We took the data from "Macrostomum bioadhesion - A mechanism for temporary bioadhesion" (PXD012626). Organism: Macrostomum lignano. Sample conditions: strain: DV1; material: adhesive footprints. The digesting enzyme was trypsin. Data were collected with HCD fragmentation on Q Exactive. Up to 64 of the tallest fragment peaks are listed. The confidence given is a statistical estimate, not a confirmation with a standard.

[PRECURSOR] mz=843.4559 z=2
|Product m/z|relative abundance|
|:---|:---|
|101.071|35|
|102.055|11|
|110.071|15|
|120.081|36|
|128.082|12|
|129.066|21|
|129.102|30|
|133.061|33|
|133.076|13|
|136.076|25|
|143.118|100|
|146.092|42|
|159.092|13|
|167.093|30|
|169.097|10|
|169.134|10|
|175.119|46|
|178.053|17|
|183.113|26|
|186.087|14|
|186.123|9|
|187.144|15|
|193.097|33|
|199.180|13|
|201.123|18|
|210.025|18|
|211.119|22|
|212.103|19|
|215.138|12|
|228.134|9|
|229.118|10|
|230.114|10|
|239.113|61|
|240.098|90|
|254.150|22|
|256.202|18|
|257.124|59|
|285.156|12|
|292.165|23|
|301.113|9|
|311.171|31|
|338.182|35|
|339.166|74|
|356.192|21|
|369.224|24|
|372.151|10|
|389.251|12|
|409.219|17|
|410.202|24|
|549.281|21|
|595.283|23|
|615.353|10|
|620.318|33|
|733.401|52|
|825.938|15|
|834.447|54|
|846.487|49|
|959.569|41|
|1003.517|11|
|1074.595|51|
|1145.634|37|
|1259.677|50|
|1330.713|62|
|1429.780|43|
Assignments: y1 +R at 175.119 | y3 +LT at 389.251 | y4 +C(+57.02) at 549.281 | y5 +A at 620.318 | y6 +L at 733.401 | y7 +I at 846.487 | y8 +I at 959.569 | y9 +D at 1074.595 | y10 +A at 1145.634 | y11 +N at 1259.677 | y12 +A at 1330.713 | y13 +V at 1429.780 | b2 +QQ at 257.124 | b3 +V at 356.192 | b2-H2O at 239.113 | b2-NH3 at 240.098 | b3-H2O at 338.182 | b3-NH3 at 339.166 | b4-H2O at 409.219 | b4-NH3 at 410.202 | b6-NH3 at 595.283 | a1 at 101.071 | parent-H2O²⁺ at 834.447 | int(AN) at 186.087 | int(LT-CO) at 187.144 | int(DI-CO) at 201.123 | int(LT) at 215.138 | int(QV) at 228.134 | int(DI) at 229.118 | int(VAN) at 285.156 | int(NAD) at 301.113 | int(ANAD) at 372.151
Possible sequences:
1) QQVANADIILAC(+57.02)LTR (99%)
Monoisotopic mass: 1684.8930 Da
Explained intensity: 60%
Bond coverage: 12 of 14
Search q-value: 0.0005
Measured neutral mass: 1684.897 Da
Residues whose order the peaks leave open: L13-T14